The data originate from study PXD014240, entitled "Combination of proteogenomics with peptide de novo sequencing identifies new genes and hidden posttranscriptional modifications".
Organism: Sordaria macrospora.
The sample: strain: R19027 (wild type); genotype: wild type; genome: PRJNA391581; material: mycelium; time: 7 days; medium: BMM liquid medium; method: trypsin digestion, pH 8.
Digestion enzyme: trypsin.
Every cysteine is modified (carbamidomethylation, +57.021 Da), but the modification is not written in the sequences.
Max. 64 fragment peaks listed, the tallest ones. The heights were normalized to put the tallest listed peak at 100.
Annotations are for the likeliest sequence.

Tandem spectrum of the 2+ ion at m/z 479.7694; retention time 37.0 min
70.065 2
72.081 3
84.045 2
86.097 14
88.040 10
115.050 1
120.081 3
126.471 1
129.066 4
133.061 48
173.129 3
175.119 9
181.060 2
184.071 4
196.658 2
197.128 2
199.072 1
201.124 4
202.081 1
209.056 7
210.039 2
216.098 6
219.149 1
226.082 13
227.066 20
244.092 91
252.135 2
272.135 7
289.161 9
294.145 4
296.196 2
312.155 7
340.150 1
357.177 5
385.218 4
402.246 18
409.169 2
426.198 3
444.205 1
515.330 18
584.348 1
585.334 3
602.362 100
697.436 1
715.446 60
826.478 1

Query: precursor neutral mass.
957.524 Da. Working: subtract the proton mass 1.00728 from the m/z, then multiply by 2.

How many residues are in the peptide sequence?
Length: 8 residues.

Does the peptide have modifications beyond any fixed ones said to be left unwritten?
No, none to report.

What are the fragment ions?
imm Q-NH3 84.045
imm L/I 86.097
a1 88.040
internal IS-CO 173.129
y1 175.119
internal IS 201.124
a2 216.098
b2-H2O 226.082
b2-NH3 227.066
b2 244.092
y2-NH3 272.135
y2 289.161
b3-NH3 340.150
b3 357.177
y3-NH3 385.218
y3 402.246
b4-H2O 426.198
b4 444.205
y4 515.330
y5-H2O 584.348
y5-NH3 585.334
y5 602.362
y6-H2O 697.436
y6 715.446
y7-NH3 826.478

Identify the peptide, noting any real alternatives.
DQISLINR (0.99)

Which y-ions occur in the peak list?
y1, y2, y3, y4, y5 and y6.